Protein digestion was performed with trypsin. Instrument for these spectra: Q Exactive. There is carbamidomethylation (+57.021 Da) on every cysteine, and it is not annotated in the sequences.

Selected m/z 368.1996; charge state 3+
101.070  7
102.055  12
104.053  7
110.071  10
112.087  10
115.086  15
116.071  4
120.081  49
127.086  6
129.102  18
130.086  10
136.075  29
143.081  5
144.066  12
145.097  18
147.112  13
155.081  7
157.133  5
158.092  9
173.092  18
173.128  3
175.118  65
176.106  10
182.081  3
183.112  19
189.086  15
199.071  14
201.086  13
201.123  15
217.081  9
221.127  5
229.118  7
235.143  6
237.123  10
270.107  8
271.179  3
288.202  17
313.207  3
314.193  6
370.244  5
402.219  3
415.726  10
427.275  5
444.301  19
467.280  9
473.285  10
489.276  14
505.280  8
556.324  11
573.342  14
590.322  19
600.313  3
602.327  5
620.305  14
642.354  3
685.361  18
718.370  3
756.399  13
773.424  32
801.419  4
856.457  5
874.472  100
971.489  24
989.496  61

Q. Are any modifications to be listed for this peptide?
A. No.

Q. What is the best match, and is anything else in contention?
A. LDTAEEIRR
Match probability: 0.99
Not ruled out: none

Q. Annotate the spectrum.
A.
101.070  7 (?)
102.055  12 (immonium E)
104.053  7 (?)
110.071  10 (?)
112.087  10 (immonium R-NH3)
115.086  15 (?)
116.071  4 (?)
120.081  49 (?)
127.086  6 (?)
129.102  18 (?)
130.086  10 (?)
136.075  29 (?)
143.081  5 (?)
144.066  12 (?)
145.097  18 (internal-TA-CO)
147.112  13 (?)
155.081  7 (internal-TA-H2O)
157.133  5 (?)
158.092  9 (y1-NH3)
173.092  18 (internal-TA)
173.128  3 (?)
175.118  65 (y1)
176.106  10 (?)
182.081  3 (?)
183.112  19 (?)
189.086  15 (internal-DT-CO)
199.071  14 (internal-DT-H2O)
201.086  13 (internal-AE)
201.123  15 (a2)
217.081  9 (internal-DT)
221.127  5 (?)
229.118  7 (b2)
235.143  6 (?)
237.123  10 (?)
270.107  8 (?)
271.179  3 (?)
288.202  17 (?)
313.207  3 (y2-H2O)
314.193  6 (y2-NH3)
370.244  5 (?)
402.219  3 (?)
415.726  10 (?)
427.275  5 (y3-NH3)
444.301  19 (y3)
467.280  9 (?)
473.285  10 (?)
489.276  14 (?)
505.280  8 (?)
556.324  11 (y4-NH3)
573.342  14 (y4)
590.322  19 (?)
600.313  3 (?)
602.327  5 (?)
620.305  14 (?)
642.354  3 (?)
685.361  18 (y5-NH3)
718.370  3 (?)
756.399  13 (y6-NH3)
773.424  32 (y6)
801.419  4 (?)
856.457  5 (y7-H2O)
874.472  100 (y7)
971.489  24 (y8-H2O)
989.496  61 (y8)

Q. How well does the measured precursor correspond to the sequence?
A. m/z (calc) = 368.1999; error = -0.8 ppm.

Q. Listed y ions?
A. y1, y3, y4, y6, y7 and y8.

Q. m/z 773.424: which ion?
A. m/z 773.424 is identified as y6, representing the last 6 residues (AEEIRR), charge 1+.